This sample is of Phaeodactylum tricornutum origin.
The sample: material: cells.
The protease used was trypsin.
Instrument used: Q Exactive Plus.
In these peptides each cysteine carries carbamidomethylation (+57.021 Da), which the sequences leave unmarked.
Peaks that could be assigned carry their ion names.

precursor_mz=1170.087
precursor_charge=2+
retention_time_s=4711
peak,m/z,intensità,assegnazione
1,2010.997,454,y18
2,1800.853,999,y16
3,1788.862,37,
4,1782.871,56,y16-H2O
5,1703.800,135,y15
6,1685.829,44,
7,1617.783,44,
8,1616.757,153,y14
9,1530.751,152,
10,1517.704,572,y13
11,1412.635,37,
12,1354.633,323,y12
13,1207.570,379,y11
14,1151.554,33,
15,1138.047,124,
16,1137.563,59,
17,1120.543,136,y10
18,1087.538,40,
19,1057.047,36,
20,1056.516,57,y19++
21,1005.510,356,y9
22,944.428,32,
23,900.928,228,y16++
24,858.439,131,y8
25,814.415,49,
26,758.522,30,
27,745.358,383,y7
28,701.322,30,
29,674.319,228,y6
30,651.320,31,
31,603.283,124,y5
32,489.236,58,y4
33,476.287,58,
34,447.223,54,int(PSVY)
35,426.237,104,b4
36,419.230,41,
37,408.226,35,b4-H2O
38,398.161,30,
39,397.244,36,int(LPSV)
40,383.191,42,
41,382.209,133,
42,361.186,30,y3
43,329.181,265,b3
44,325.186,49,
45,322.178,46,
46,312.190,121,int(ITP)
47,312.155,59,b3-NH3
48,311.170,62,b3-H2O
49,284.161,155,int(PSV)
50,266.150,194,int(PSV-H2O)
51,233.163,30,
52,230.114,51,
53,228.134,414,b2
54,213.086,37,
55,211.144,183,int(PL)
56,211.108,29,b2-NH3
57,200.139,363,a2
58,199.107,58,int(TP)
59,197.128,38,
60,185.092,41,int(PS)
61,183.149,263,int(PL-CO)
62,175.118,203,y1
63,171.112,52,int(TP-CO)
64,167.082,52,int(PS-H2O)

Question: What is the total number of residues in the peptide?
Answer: A total of 21 residues.

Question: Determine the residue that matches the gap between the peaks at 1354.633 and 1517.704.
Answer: With a residue mass of 163.063, tyrosine (Y) matches the gap of 163.071.

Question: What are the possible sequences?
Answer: NITPLPSVYFSDFIAANQGER
Est. probability: 0.99
Other possibilities: -

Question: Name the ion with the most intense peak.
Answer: You are looking at y16 at m/z 1800.853, which corresponds to the last 16 residues (PSVYFSDFIAANQGER), charge 1+.

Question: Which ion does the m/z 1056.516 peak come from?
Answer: m/z 1056.516 is labelled y19++, which refers to the last 19 residues (TPLPSVYFSDFIAANQGER), charge 2+.

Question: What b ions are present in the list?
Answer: b2, b3 and b4.

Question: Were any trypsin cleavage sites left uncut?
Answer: Missed cleavages: none.